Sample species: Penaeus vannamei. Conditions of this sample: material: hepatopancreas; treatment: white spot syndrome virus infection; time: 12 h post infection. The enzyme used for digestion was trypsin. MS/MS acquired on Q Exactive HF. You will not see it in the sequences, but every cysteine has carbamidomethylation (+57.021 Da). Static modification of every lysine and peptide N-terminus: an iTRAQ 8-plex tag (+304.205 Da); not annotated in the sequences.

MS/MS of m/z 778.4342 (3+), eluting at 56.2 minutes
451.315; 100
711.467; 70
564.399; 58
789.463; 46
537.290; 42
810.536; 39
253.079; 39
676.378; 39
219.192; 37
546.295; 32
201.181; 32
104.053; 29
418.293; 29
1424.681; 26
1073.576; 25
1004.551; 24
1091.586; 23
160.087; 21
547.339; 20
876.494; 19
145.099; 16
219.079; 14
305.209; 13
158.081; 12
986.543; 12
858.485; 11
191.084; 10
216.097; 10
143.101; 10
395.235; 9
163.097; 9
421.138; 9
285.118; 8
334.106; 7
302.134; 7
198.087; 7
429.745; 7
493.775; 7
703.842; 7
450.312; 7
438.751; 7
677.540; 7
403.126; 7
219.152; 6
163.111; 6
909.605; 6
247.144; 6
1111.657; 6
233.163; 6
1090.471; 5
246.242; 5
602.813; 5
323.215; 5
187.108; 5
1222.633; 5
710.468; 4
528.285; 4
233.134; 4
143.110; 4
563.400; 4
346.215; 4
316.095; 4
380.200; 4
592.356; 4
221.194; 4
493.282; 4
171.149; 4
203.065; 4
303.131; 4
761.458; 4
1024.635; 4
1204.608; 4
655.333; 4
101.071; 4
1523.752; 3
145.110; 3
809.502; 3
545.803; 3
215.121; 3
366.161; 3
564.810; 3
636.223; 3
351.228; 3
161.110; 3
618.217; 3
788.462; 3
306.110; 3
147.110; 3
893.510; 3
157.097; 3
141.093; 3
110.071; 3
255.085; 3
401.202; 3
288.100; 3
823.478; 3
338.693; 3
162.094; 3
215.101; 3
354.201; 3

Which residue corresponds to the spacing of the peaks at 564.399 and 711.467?
The match is phenylalanine (F): gap 147.068, residue mass 147.068.

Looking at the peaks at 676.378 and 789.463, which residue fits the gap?
Gap 113.085: leucine or isoleucine (L/I), residue mass 113.084.

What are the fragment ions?
101.071: imm Q, 104.053: imm M, 187.108: int. DV-CO, 191.084: int. SM-CO, 198.087: int. SQ-H2O, 203.065: int. SD, 215.101: int. DV, 216.097: int. SQ, 219.079: int. SM, 247.144: int. VF, 285.118: int. SQS-H2O, 288.100: int. SMS-H2O, 302.134: int. SDV, 303.131: int. SQS, 305.209: whole tag, 306.110: int. SMS, 316.095: int. MSD-H2O, 334.106: int. MSD, 401.202: int. SDVV, 418.293: b1, 421.138: int. SMSD, 451.315: y1, 547.339: b2, 564.399: y2, 676.378: b3, 711.467: y3, 789.463: b4, 810.536: y4, 858.485: b5-H2O, 876.494: b5, 909.605: y5, 986.543: b6-H2O, 1004.551: b6, 1024.635: y6, 1073.576: b7-H2O, 1091.586: b7, 1111.657: y7, 1204.608: b8-H2O, 1222.633: b8, 1424.681: b10, 1523.752: b11

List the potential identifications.
LEELSQSMSDVVFLK
Confidence: confident
Lower-ranked matches: none

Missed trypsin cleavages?
Missed sites: 0.